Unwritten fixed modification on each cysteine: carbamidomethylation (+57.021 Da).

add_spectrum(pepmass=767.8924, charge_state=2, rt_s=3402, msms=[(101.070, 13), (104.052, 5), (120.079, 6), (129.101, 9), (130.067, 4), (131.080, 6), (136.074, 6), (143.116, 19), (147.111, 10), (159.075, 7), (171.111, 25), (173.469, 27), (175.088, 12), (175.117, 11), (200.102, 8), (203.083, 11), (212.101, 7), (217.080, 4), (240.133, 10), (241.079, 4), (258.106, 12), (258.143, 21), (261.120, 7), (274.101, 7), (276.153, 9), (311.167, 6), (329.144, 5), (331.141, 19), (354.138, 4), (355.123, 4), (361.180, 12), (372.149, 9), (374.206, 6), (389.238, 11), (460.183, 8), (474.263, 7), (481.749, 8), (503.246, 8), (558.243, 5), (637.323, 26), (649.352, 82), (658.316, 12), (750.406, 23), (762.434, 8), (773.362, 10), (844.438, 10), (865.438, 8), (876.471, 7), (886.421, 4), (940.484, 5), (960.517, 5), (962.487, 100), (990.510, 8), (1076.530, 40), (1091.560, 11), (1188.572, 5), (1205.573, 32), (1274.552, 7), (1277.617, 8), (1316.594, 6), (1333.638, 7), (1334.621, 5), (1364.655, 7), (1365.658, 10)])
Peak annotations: y1 at 147.111, y2 at 276.153, y3 at 389.238, y5 at 649.352, y6 at 762.434, y7 at 876.471, y8 at 990.510, y9 at 1091.560, y11 at 1277.617, y12 at 1364.655, b2 at 171.111, b3 at 258.143, b9 at 886.421, y1-H2O at 129.101, y10-H2O at 1188.572, b3-H2O at 240.133, b4-H2O at 311.167, a2 at 143.116, int SAD at 274.101, int IPY at 374.206, int PYLE at 503.246, imm. Y at 136.074, y12 13C at 1365.658
Candidate: VASADTNNIPYLEK
Reliability: very strong, 99%
Mods: none; Chemical formula: C67H107N17O24; Monoisotopic mass: 1533.7675 Da; Bonds covered: 10 of 13; Protein: Sialic acid synthase (H4Q32_018698, A0ABQ8LCX6); Position in protein: 132-145; Observed mass: 1533.770 Da; Order not shown by the fragments: V1-A2, A4-D5, P10-Y11
Probable co-eluting peptide: MAQENPDIYLGER (2+), giving y1 at 175.117, b2 at 203.083, b3 at 331.141, y3 at 361.180, b4 at 460.183, y4 at 474.263, y5 at 637.323, y6 at 750.406, y7 at 865.438, y8 at 962.487, y9 at 1076.530, y10 at 1205.573

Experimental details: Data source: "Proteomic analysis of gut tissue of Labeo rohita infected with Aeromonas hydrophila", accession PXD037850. Organism: Labeo rohita. The proteins underwent trypsin digestion. Instrument: Orbitrap Fusion; fragmentation: HCD.